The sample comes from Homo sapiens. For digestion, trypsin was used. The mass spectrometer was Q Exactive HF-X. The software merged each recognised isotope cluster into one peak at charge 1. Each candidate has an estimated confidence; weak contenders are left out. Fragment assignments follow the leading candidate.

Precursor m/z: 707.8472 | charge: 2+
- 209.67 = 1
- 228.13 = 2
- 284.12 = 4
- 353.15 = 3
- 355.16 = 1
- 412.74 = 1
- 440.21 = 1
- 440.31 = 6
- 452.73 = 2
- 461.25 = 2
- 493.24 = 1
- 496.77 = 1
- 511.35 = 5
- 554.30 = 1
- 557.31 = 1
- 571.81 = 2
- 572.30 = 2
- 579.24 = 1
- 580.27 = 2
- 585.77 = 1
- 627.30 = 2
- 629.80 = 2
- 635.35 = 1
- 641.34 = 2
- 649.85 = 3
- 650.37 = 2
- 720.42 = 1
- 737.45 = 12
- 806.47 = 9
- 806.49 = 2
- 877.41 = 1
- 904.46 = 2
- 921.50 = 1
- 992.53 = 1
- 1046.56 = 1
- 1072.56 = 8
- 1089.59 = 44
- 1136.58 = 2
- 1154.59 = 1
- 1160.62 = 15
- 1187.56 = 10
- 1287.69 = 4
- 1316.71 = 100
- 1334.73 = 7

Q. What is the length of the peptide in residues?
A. It has 13 residues.

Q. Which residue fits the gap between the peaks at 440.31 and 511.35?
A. The difference is 71.04, which corresponds to alanine (A), residue mass 71.04.

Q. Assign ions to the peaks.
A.
y3 +PR[+6.0201]R[+6.0201]	440.31
y4 +A	511.35
y6 +PE	737.45
y10	1187.56
y11++ +A	629.80
b3 +GVA	228.13
y6-NH3	720.42
y7-H3PO4	806.47
y8-H3PO4	921.50
y8-H3PO4++	461.25
y9-H3PO4	992.53
y9-H3PO4++	496.77
y10-H3PO4	1089.59
y10-NH3++	585.77
y11-H3PO4	1160.62
b6-H2O	493.24
b7-H3PO4	580.27
b10-H3PO4	877.41
b12-H3PO4	1136.58
int PAD	284.12
int APAD	355.16
int PEAPR[+6.0201]	557.31

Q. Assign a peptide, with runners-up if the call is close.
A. GVAPADS[+79.9663]PEAPR[+6.0201]R[+6.0201] (0.99)

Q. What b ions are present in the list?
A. b3.